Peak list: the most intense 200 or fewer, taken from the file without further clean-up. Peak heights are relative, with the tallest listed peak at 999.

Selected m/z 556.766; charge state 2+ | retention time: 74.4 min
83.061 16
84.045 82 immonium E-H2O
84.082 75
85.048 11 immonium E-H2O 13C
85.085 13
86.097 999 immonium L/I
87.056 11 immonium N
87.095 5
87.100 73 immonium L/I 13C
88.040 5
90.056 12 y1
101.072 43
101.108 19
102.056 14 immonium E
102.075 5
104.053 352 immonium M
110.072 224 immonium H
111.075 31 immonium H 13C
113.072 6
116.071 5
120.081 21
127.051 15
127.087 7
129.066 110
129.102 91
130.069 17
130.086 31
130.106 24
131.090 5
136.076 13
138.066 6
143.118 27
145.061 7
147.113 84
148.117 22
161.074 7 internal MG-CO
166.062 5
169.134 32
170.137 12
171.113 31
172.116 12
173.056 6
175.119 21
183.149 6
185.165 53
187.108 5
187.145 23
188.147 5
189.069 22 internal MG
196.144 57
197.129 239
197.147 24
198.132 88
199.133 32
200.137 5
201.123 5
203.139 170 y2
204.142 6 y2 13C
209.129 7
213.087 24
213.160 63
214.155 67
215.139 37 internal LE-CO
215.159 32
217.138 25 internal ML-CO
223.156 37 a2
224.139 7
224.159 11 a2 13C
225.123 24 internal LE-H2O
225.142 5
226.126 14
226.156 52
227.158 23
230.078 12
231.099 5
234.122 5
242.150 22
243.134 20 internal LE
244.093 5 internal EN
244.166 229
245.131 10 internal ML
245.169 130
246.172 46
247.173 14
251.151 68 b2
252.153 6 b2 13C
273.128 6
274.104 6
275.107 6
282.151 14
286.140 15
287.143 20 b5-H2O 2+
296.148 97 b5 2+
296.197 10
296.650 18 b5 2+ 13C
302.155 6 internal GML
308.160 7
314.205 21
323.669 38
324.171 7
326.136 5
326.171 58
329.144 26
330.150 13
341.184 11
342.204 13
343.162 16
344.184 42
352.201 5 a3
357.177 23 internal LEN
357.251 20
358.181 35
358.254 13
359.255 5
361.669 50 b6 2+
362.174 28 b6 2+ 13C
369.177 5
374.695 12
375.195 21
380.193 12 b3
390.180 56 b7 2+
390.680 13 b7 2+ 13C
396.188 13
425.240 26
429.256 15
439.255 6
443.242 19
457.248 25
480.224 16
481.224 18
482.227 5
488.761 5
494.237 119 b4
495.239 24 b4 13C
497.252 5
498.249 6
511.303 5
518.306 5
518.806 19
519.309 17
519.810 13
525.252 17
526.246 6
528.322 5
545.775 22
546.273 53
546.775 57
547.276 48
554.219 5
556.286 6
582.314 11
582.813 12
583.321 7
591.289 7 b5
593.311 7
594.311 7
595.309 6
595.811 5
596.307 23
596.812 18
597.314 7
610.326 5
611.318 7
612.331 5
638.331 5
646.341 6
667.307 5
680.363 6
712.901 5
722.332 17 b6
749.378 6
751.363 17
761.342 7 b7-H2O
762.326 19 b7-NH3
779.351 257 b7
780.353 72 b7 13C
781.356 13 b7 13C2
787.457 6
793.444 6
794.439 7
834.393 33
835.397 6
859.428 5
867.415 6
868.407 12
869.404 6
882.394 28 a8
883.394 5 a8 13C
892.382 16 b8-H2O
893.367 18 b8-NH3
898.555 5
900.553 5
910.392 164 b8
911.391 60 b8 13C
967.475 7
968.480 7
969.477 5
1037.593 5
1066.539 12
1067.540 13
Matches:
  HLENPMGMLA - near certain, 99%
Mods: none
Elemental formula: C47H77N13O14S2
Intensity explained: 51%
Backbone bonds with an ion: 8 of 9
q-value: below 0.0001

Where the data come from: The sample was obtained from Paracoccus denitrificans PD1222. The sample: strain: PD1222; material: cells; time: mid-exponential phase; extract: SDS lysate, tryptic peptides (SP3). Peptides were generated by digestion with trypsin. Mass spectrometer: Q Exactive.